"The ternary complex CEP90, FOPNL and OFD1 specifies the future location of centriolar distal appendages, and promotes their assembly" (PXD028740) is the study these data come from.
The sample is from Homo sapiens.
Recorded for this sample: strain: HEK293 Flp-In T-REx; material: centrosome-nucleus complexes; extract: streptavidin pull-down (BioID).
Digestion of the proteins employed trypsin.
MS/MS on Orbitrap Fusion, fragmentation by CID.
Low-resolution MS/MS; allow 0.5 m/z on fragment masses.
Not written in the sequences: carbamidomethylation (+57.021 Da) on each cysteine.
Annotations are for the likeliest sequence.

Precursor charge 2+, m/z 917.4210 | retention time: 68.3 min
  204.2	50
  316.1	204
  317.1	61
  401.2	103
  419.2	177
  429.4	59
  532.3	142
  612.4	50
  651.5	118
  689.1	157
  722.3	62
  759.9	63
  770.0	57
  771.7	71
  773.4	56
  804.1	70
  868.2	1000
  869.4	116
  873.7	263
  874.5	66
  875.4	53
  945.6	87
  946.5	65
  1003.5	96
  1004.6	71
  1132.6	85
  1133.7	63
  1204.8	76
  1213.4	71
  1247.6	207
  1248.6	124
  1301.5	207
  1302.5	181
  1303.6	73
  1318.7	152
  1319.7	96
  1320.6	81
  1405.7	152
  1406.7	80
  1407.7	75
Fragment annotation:
204.2 → y2
419.2 → y4
532.3 → y5
773.4 → y7
1003.5 → y9
1132.6 → y10
1247.6 → y11
1318.7 → y12
1405.7 → y13
759.9 → y14++
316.1 → b3
429.4 → b4
1301.5 → y12-NH3
401.2 → a4 or y4-H2O
1004.6 → y9 13C
1133.7 → y10 13C
1248.6 → y11 13C
1319.7 → y12 13C
1406.7 → y13 13C
Proposed peptides:
1. AEDISADEDDQILSQGK: 99%
Modifications: none | Precursor mass error: -0.1 ppm | Explained intensity: 43% | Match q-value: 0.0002 | Source protein: Ribosomal RNA processing protein 1 homolog B (RRP1B, Q14684) | Residues: 346-362 | Organism: Homo sapiens | Neutral mass: 1832.827 Da